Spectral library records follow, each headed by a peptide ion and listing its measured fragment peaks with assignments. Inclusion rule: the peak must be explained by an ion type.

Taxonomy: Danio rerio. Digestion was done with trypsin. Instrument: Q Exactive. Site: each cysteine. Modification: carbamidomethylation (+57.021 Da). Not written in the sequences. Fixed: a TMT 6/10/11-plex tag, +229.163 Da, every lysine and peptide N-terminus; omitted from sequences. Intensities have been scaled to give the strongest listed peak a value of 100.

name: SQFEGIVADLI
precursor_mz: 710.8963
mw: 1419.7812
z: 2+
msms:
  120.081: 14  # immonium F
  143.118: 5  # internal-GI-CO
  171.113: 4  # internal-GI
  187.071: 3  # internal-EG
  230.171: 16  # whole tag
  286.140: 4  # internal-VAD
  317.202: 6  # b1
  417.267: 4  # a2
  445.262: 15  # b2
  564.336: 5  # a3
  592.330: 13  # b3
  693.374: 4  # a4
  721.374: 18  # b4
  760.381: 3  # b5-H2O
  778.394: 100  # b5
  863.482: 29  # a6
  891.477: 41  # b6
  1176.610: 12  # b9
Estimated confidence: 99%